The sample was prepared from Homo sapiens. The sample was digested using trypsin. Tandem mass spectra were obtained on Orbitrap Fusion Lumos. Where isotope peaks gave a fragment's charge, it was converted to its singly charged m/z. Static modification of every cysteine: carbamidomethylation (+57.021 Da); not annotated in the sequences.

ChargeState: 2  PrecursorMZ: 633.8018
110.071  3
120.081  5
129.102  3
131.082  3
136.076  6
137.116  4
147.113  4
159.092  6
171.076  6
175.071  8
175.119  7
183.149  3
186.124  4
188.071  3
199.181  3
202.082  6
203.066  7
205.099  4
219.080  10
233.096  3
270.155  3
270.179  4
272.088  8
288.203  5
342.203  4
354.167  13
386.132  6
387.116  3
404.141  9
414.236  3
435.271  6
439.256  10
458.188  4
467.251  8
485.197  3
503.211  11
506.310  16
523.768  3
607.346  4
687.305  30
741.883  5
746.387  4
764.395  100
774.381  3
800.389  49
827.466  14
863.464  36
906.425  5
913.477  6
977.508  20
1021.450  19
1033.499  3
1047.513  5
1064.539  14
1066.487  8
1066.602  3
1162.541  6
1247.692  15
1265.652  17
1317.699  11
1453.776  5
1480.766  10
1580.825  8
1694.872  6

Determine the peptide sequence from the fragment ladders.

Since the precursor at m/z 633.8018 has charge 2+, its neutral mass is 1265.589 Da.

Reading from the C-terminal end, the y series starts at water plus a proton (19.018):
y1 175.119: +156.101 = R
y2 288.203: +113.084 = L/I
y3 435.271: +147.068 = F
y4 506.310: +71.039 = A
y6 764.395: +258.085 = maybe E + E
y7 863.464: +99.069 = V
y8 977.508: +114.044 = N
y9 1064.539: +87.031 = S
Beyond the last y ion, up to the whole peptide (MH+): 202.06 = perhaps D + S (order unknown)

The b series is read from the N-terminus and starts from a proton (1.007):
b2 203.066: +202.059 = perhaps A + M, or D + S (order unknown)
b4 404.141: +201.075 = perhaps N + S (order unknown)
b5 503.211: +99.070 = V

Reading, N- to C-terminus: <202.059>SNV<258.085>AFLR (unresolved stretches are given as masses). I and L are not distinguished.

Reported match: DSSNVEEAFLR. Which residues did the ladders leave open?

202.059 Da is DS, whose residues add up to 202.059.
258.085 Da is EE, whose residues add up to 258.085.
Whole peptide: calculated 1265.589 Da, measured 1265.589.

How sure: 99%
Fragment assignments:
  175.119 y1
  288.203 y2
  435.271 y3
  506.310 y4
  764.395 y6
  863.464 y7
  977.508 y8
  1064.539 y9
  203.066 b2
  404.141 b4
  503.211 b5
  746.387 y6-H2O
  1047.513 y9-NH3
  523.768 y9-H2O²⁺
  272.088 b3-H2O
  386.132 b4-H2O
  387.116 b4-NH3
  485.197 b5-H2O
  175.071 a2
  202.082 SN internal
  120.081 imm(F)